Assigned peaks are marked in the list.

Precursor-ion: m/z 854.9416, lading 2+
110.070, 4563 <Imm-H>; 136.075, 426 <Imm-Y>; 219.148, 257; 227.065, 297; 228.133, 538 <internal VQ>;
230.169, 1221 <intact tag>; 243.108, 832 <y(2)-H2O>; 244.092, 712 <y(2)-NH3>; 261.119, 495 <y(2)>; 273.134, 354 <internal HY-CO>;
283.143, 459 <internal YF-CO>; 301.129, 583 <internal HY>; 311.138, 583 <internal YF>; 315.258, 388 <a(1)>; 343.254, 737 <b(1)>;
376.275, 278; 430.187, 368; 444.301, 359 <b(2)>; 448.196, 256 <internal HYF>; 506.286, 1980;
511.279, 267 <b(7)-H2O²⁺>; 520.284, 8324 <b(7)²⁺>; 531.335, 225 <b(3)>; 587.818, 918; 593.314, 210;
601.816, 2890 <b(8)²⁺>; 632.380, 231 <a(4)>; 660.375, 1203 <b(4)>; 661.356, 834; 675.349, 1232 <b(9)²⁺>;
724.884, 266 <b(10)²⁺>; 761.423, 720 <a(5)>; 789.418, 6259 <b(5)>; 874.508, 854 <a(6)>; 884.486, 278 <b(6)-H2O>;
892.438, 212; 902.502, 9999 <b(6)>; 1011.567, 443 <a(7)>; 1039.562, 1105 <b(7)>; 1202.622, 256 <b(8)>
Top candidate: [+229.1629]-ITSEELHYFVQN (99%)
Chemical formula: C75[13C]4H118N17[15N]O24
Explained intensity: 90%
Backbone bonds with an ion: 10 of 11
Source protein: Cytochrome b-c1 complex subunit 2, mitochondrial (Uqcrc2, Q9DB77)
Position in protein: 200-211
Protein's organism: Mus musculus
Observed mass: 1707.869 Da
Order taken from the database: Q11-N12

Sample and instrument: Species listed for the study: Homo sapiens and Mus musculus. The study identifies ubiquitination substrates of the E3 ligase TRIM2 with ubiquitin-specific proximity labelling and TMT proteomics in transfected HEK293-T cells, maps TMEM106B ubiquitination sites and interactors, and profiles the full proteome of wild type versus TRIM2/TRIM3 double knockout mouse stem cell-derived neurons. The sample: method: TMT isobaric labelling, high pH reversed-phase fractionation, nanoLC-MS/MS DDA; fraction: fraction 11. Proteins were digested with trypsin. Dissociation method: HCD.